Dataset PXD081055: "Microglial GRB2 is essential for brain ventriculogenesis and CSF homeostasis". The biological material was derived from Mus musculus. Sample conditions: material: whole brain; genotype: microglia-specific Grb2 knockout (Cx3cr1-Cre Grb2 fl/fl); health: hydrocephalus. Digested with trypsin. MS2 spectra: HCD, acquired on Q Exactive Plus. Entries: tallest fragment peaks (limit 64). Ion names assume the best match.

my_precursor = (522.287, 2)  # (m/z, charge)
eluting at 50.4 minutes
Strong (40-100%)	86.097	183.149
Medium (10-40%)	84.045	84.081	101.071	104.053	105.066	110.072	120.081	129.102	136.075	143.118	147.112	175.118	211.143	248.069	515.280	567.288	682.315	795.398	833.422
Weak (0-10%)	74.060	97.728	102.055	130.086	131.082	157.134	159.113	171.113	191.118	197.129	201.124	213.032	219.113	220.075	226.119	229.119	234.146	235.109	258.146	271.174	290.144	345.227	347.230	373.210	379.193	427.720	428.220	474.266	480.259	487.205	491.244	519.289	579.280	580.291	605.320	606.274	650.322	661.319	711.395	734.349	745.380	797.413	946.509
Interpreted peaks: 147.112 = y1; 234.146 = y2; 347.230 = y3; 605.320 = y5; 734.349 = y6; 833.422 = y7; 946.509 = y8; 211.143 = b2; 129.102 = y1-H2O; 130.086 = y1-NH3; 183.149 = a2; 487.205 = int VEEE; 84.045 = imm(E-H2O); 84.081 = imm(K-NH3); 86.097 = imm(L/I); 102.055 = imm(E)
Candidates:
#1 PIVEEELSK - 0.99
Formula: C46H78N10O17 | Cleavages seen: 7 of 8 | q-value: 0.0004 | Measured neutral mass: 1042.559 Da